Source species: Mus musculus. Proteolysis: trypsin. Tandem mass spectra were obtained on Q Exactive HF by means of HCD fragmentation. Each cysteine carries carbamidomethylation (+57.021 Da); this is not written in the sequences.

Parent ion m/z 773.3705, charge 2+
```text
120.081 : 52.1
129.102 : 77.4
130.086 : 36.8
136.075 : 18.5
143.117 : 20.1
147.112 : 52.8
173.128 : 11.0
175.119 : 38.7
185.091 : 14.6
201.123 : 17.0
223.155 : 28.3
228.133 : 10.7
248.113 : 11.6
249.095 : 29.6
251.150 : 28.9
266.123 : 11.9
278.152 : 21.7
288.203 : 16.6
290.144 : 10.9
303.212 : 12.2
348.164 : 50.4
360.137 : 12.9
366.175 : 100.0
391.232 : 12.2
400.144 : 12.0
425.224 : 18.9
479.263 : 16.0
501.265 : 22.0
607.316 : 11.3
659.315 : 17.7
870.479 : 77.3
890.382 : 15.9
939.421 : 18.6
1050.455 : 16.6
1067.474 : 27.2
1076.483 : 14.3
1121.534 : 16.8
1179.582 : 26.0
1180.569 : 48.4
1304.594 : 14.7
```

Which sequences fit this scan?
EVHIQAENAEFMK
Conf.: near certain

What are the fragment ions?
366.175: b3
129.102: y1-H2O
147.112: y1
120.081: imm. F
348.164: b3-H2O
1180.569: y10
130.086: y1-NH3
251.150: int. HI
223.155: int. HI-CO
1067.474: y9
278.152: y2
425.224: y3
939.421: y8
659.315: y11++
201.123: a2
1121.534: b10
1050.455: y9-NH3
479.263: b4
607.316: b5

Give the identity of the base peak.
The signal at m/z 366.175 corresponds to b3, namely the first 3 residues (EVH), charge 1+.

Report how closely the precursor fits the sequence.
By calculation the m/z is 773.3719, which means an error of -1.9 ppm.